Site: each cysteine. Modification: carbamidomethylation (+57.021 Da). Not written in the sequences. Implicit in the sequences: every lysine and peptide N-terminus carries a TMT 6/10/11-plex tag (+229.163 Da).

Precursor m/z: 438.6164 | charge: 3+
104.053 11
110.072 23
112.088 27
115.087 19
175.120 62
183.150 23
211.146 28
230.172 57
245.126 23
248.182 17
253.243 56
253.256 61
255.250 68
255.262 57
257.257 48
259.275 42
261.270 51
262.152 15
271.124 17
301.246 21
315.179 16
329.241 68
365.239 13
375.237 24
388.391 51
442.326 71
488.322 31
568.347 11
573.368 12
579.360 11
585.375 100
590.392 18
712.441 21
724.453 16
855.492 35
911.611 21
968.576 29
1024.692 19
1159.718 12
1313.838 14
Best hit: VIMRPLISR [confident, 99%]
Molecular formula: C56[13C]4H109N16[15N]O13S
Precursor error: +4.4 ppm
Measured neutral mass: 1312.827 Da
Order taken from the database: none
Fragment ions: 104.053 imm(M); 112.088 imm(R-17); 175.120 y1; 183.150 int PL-28; 211.146 int PL; 230.172 whole tag; 245.126 y2-17; 262.152 y2; 301.246 a1; 329.241 b1; 365.239 b4(2+); 375.237 y3; 442.326 b2; 488.322 y4; 568.347 y5-17; 573.368 b3; 585.375 y5; 712.441 b4-17; 724.453 y6-17; 855.492 y7-17; 968.576 y8-17; 1313.838 p

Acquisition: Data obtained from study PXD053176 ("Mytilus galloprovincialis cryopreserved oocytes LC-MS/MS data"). The material is from Mytilus galloprovincialis. Conditions of this sample: material: oocytes; multiplexed conditions: seawater control, DMSO 1.5 M, ethylene glycol 1.5 M, each cryoprotectant with flash freezing or monitored slow freezing; fraction: 8. Protease used: trypsin. The spectra were recorded on LTQ Orbitrap Elite.